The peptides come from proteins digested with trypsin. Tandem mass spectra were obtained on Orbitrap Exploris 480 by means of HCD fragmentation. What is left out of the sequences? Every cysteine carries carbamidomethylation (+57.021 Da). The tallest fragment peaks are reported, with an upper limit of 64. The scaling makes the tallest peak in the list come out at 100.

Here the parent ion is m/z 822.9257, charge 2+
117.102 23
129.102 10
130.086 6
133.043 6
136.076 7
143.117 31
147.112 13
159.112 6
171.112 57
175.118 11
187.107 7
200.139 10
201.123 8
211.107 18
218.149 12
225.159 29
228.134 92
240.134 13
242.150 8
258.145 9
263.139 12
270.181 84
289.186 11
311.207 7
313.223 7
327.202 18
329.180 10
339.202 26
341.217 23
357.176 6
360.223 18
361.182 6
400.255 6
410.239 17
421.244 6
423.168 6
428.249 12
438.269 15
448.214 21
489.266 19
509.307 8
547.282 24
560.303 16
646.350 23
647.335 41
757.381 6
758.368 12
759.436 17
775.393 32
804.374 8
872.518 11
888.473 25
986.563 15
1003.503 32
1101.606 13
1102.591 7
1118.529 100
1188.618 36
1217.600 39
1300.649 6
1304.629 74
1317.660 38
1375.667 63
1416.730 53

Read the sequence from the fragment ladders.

The neutral mass is 1643.837 Da for the 2+ precursor at m/z 822.9257.

Beginning at water plus a proton (19.018), read the y ions from the C-terminus:
y1 147.112: +128.094 = K
y2 218.149: +71.037 = A
y3 289.186: +71.037 = A
y4 360.223: +71.037 = A
y5 489.266: +129.043 = E
y6 560.303: +71.037 = A
y7 647.335: +87.032 = S
y8 775.393: +128.058 = Q
y9 888.473: +113.080 = L/I
y10 1003.503: +115.030 = D
y11 1118.529: +115.026 = D
y12 1217.600: +99.071 = V
y13 1304.629: +87.029 = S
y14 1375.667: +71.038 = A
Going from the last y ion to the whole peptide (MH+): 269.18 = a gap consistent with L/I + R

b series from the N-terminal end, starting value H+ (1.007):
b2 171.112: +170.105 = a gap consistent with A + V, or G + L/I
b3 270.181: +99.069 = V
b4 341.217: +71.036 = A
b5 428.249: +87.032 = S

These steps get as far as (170.105 Da)VASVDDLQSAEAAAK, leaving the gaps open. Leu and Ile weigh the same, so both are written L.

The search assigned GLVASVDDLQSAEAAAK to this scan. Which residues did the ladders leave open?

- GL: calculated 170.106, observed 170.105
The peptide's calculated mass is 1643.837 Da.

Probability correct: 99%
Assignments: 129.102: y1-18, 130.086: y1-17, 143.117: a2, 147.112: y1, 159.112: internal SV-28, 171.112: b2, 187.107: internal SV, 200.139: y2-18, 201.123: y2-17, 218.149: y2, 240.134: internal VAS-18, 242.150: internal LQ, 258.145: internal VAS, 270.181: b3, 289.186: y3, 313.223: a4, 329.180: internal LQS, 341.217: b4, 357.176: internal DLQ, 360.223: y4, 400.255: a5, 410.239: b5-18, 428.249: b5, 489.266: y5, 509.307: b6-18, 560.303: y6, 647.335: y7, 758.368: y8-17, 775.393: y8, 888.473: y9, 1003.503: y10, 1118.529: y11, 1217.600: y12, 1304.629: y13, 1375.667: y14
Probably mixed in: VQVESDNLLVVSGER/2 at m/z 822.43, with 175.118: y1, 228.134: b2, 327.202: b3, 361.182: y3, 448.214: y4, 547.282: y5, 646.350: y6, 759.436: y7, 872.518: y8, 986.563: y9, 1188.618: y11, 1317.660: y12, 1416.730: y13